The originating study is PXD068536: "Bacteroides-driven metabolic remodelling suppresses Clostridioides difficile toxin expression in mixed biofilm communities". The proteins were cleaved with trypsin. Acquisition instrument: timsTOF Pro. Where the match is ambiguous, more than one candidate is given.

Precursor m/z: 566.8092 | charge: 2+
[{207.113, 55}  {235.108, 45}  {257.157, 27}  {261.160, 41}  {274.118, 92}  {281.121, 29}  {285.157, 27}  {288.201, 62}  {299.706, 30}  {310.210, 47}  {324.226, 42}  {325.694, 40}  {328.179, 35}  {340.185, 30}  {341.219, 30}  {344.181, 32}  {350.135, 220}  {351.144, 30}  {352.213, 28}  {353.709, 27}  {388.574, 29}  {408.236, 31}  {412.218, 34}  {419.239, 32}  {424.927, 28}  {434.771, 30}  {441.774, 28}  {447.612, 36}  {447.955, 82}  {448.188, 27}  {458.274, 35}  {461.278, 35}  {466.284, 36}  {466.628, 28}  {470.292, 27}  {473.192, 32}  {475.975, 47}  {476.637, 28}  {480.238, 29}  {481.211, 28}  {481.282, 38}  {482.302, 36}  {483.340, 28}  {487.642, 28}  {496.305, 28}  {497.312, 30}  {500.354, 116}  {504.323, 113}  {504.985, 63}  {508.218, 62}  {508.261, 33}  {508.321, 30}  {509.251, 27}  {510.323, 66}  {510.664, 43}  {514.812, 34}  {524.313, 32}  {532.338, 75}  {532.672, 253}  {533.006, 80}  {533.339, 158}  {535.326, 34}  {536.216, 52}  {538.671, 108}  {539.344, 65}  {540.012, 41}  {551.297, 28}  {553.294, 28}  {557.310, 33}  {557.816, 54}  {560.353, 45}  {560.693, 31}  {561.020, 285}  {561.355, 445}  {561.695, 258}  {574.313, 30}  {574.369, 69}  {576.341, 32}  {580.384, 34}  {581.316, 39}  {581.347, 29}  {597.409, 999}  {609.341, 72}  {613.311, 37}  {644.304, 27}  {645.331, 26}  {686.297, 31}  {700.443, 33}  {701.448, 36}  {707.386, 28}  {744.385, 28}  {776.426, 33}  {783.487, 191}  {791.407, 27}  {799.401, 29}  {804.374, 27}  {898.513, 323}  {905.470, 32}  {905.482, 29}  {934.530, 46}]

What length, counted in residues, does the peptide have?
It contains 9 residues.

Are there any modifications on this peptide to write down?
No, nothing to report.

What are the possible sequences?
SFDWPVIIR (near certain, 99%)

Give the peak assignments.
a2 (207.113), b2 (235.108), y2 (288.201), internal PVI (310.210), b3 (350.135), y4 (500.354), a4 (508.218), b4 (536.216), y5-NH3 (580.384), y5 (597.409), y6 (783.487), y7 (898.513)

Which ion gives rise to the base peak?
The identity of the m/z 597.409 peak is y5: the last 5 residues (PVIIR), charge 1+.

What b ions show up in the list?
b2, b3 and b4.

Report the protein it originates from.
GMP synthase (glutamine-hydrolyzing) (guaA2, A0AA37NP72), residues 375 to 383 (shared; other genes: 1).